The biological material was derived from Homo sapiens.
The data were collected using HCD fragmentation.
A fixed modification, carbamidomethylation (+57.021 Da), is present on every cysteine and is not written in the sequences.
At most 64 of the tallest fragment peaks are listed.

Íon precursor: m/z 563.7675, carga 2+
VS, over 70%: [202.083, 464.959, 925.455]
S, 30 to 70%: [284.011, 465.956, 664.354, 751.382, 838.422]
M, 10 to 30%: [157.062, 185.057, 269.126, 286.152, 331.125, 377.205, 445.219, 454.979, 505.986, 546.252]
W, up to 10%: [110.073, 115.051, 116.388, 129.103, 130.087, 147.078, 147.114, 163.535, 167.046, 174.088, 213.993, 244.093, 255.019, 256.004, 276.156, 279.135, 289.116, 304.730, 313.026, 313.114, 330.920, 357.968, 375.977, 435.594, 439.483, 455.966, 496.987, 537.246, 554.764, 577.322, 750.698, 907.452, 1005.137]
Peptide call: SNSSSSSLTEK [almost certain, 99%]
Modifications: none | Formula: C43H75N13O22 | Calculated monoisotopic mass: 1125.5150 Da | Error: +4.9 ppm | Cleavages seen: 8 of 10 | Source protein: Protein FAM76B (FAM76B, Q5HYJ3) | Taxon: Homo sapiens | Observed mass: 1125.520 Da | Order not shown by the fragments: S1-N2, S7-L8
Explained peaks:
129.103  y1-18
130.087  y1-17
147.114  y1
174.088  a2
185.057  b2-17
202.083  b2
276.156  y2
289.116  b3
377.205  y3
554.764  precursor-18^2
577.322  y5
664.354  y6
751.382  y7
838.422  y8
925.455  y9